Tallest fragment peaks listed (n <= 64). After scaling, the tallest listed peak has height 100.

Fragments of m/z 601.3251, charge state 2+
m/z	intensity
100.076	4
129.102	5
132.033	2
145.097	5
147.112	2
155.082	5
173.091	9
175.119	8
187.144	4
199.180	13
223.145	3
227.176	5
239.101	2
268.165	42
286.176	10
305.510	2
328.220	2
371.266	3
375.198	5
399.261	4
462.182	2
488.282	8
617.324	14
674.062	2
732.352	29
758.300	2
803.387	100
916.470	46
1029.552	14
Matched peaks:
| m/z | ion |
|---|---|
| 175.12 | y1 +R |
| 375.20 | y3 +AE |
| 488.28 | y4 +I |
| 617.32 | y5 +E |
| 732.35 | y6 +D |
| 803.39 | y7 +A |
| 916.47 | y8 +I |
| 1029.55 | y9 +L |
| 173.09 | b2 +AT |
| 286.18 | b3 +L |
| 399.26 | b4 +I |
| 155.08 | b2-H2O |
| 268.17 | b3-H2O |
| 145.10 | a2 |
| 371.27 | a4 |
| 199.18 | int LI-CO |
| 227.18 | int LI |
| 328.22 | int TLI |
Best candidate: ATLIADEIAER
Reliability: confident, 99%
Bond coverage: 8 of 10; Taxon: Eubacterium maltosivorans; Observed mass: 1200.636 Da; Residues the ladder does not order: A1-T2, A9-E10

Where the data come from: Sample organism: Eubacterium maltosivorans. The digestion used trypsin. Note that the data were acquired on Orbitrap Exploris 480 with HCD fragmentation.